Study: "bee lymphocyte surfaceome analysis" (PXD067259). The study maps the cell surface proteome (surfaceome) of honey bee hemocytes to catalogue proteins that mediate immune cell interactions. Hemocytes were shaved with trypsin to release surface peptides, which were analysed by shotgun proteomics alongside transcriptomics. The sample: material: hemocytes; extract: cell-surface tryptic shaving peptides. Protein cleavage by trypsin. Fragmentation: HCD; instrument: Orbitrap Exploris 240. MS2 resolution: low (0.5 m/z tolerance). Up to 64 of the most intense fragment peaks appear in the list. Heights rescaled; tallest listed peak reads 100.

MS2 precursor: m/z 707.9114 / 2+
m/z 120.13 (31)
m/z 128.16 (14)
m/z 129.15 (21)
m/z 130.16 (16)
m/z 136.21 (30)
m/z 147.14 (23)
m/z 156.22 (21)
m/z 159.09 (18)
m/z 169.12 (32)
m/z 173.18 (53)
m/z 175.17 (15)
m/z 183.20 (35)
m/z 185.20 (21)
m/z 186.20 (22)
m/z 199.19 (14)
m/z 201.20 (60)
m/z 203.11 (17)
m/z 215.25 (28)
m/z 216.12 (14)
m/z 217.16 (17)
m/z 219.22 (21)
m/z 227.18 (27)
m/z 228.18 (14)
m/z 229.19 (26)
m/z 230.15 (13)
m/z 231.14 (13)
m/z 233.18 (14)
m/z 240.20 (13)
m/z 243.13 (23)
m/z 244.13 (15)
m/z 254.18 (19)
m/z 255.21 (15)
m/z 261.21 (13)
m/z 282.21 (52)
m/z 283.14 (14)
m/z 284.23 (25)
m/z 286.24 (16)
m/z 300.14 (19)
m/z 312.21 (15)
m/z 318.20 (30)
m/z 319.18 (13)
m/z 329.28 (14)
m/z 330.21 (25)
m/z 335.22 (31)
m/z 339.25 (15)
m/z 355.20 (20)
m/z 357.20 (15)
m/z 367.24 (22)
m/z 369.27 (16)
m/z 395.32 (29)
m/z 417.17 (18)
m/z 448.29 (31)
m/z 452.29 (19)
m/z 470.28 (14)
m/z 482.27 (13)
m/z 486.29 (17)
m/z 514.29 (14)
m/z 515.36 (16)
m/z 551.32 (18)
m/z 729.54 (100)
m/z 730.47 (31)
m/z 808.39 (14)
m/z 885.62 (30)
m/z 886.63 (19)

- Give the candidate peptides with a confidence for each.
  VTTDLGVPAILSTK (0.99)

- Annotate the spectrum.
    729.54 y7
  201.20 b2
  173.18 a2
  183.20 b2-H2O
  448.29 y4
  730.47 y7 13C
  335.22 y3
  885.62 y9
  318.20 y3-NH3
  284.23 b3-H2O
  147.14 y1
  129.15 y1-H2O
  886.63 y9 13C
  417.17 b4

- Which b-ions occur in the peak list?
  b2 and b4.